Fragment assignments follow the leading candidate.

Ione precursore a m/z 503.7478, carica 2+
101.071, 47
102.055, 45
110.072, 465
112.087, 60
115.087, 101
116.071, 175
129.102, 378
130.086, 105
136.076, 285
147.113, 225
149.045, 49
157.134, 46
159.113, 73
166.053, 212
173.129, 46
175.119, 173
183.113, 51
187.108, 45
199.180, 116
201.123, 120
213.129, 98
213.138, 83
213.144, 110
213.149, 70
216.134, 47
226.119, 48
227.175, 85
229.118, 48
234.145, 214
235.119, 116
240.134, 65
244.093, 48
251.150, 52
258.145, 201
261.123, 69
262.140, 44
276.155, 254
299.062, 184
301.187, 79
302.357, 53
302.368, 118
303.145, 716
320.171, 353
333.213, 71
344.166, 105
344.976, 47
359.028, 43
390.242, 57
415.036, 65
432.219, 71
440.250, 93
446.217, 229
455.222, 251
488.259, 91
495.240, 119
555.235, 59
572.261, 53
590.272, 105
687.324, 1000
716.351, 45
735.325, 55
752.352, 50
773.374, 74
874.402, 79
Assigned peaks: y1 +P 116.07 | y5 590.27 | y6 +P 687.32 | y6(2+) 344.17 | b2 +YR 320.17 | b4 +PA 488.26 | b6 +SC(+57.02) 735.33 | b7(2+) +R 446.22 | y5-H2O 572.26 | b2-NH3 303.15 | b7-NH3 874.40 | R-NH3 immonium 112.09 | Y immonium 136.08
Sequence: YRPASC(+57.02)RP (prob. 95%)
Modifications: carbamidomethylation on C6
Theoretical neutral mass: 1005.4814 Da
Precursor error: -0.4 ppm
Intensity explained: 38%
Precursor neutral mass: 1005.481 Da

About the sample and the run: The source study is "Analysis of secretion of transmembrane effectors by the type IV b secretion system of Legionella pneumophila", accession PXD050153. Sample: Legionella pneumophila. Proteins were subjected to digestion with trypsin. MS instrument: Q Exactive | fragmentation: HCD.